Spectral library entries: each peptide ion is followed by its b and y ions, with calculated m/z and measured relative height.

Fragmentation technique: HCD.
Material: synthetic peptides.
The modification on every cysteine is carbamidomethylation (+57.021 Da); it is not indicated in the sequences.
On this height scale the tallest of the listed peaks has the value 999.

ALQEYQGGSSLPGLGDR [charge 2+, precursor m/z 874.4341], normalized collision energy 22
614.326 (999) y6
1015.517 (340) y11
347.167 (180) y3
782.374 (180) y15++
1143.575 (180) y12
605.293 (160) b5
1134.543 (160) b11
442.230 (140) b4
733.352 (140) b6
814.442 (110) y8
1306.639 (110) y13
313.187 (90) b3
727.410 (90) y7
958.495 (90) y10
901.474 (70) y9
934.427 (70) b9
1435.681 (70) y14
790.373 (50) b7
847.394 (50) b8
517.273 (40) y5
1021.458 (40) b10
1401.701 (40) b14
175.119 (30) y1
185.128 (30) b2
290.146 (20) y2
838.916 (20) y16++
460.251 (10) y4
653.823 (10) y13++
718.344 (10) y14++

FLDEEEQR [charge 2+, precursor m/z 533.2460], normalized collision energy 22
805.332 (999) y6
261.160 (320) b2
690.305 (130) y5
918.416 (100) y7
561.263 (90) y4
376.187 (80) b3
432.220 (50) y3
459.712 (40) y7++
303.178 (30) y2
505.229 (30) b4
175.119 (20) y1
634.272 (20) b5
403.170 (10) y6++

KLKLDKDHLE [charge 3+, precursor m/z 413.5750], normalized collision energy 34
148.060 (999) y1
261.145 (454) y2
242.186 (409) b2
869.436 (363) y7
499.269 (318) y8++
555.811 (295) y9++
398.203 (227) y3
489.790 (227) b8++
756.352 (227) y6
641.325 (204) y5
513.230 (159) y4
598.392 (91) b5
370.281 (45) b3
546.332 (45) b9++
997.531 (23) y8

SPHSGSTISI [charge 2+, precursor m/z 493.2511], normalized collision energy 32
219.134 (999) y2
132.102 (440) y1
654.284 (310) b7
767.368 (180) b8
322.151 (100) b3
854.400 (100) b9
110.071 (60) imm. H
466.204 (60) b5
553.237 (60) b6
409.183 (50) b4
427.704 (30) b9++
185.092 (20) b2
384.188 (20) b8++

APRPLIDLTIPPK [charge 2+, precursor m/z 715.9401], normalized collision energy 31
341.218 (999) y3
1090.662 (559) b10
244.166 (150) y2
763.446 (110) b7
977.578 (100) b9
147.113 (50) y1
489.293 (40) b9++
382.227 (30) b7++
438.769 (30) b8++
648.419 (30) b6
668.434 (30) y6
454.302 (20) y4
535.335 (20) b5
876.530 (20) b8

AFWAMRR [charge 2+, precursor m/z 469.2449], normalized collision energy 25
360.192 (999) y5++
175.119 (979) y1
763.371 (619) b6
719.377 (430) y5
219.113 (420) b2
533.298 (380) y4
433.726 (340) y6++
405.192 (190) b3
462.261 (170) y3
476.229 (100) b4
331.220 (50) y2
267.152 (40) y4++

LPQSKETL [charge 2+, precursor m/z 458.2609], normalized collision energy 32
401.719 (999) y7++
577.319 (210) y5
802.430 (160) y7
705.378 (150) y6
392.714 (120) b7++
132.102 (80) y1
233.150 (70) y2
211.144 (60) b2
490.287 (60) y4
784.420 (30) b7
683.372 (10) b6

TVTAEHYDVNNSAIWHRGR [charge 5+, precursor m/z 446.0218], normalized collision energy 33
448.254 (999) y7++
412.736 (979) y6++
356.194 (699) y5++
491.770 (430) y8++
201.123 (420) b2
548.792 (220) y9++
263.154 (190) y4++
175.119 (170) y1
917.400 (150) b8
232.140 (110) y2
525.300 (90) y4
605.813 (80) y10++
1016.468 (80) b9
794.392 (70) y13++
639.310 (60) b6
711.380 (60) y5
712.861 (30) y12++
1130.511 (30) b10
130.085 (20) y3+++
302.171 (20) b3
388.242 (20) y3
575.617 (20) y14+++

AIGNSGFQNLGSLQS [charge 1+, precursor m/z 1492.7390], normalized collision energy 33
647.315 (999) b7
356.193 (859) b4
1002.500 (470) b10
775.373 (420) b8
889.416 (420) b9
443.225 (350) b5
234.108 (340) y2
242.150 (340) b3
500.246 (310) b6
604.330 (250) y6
185.128 (230) b2
491.246 (170) y5
718.373 (170) y7
1059.522 (100) b11
347.193 (90) y3
846.432 (70) y8

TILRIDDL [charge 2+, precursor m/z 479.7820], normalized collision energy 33
744.425 (999) y6
827.462 (180) b7
631.341 (170) y5
215.139 (150) b2
857.509 (70) y7
132.102 (60) y1
712.435 (60) b6
247.129 (30) y2
484.324 (30) b4
597.408 (20) b5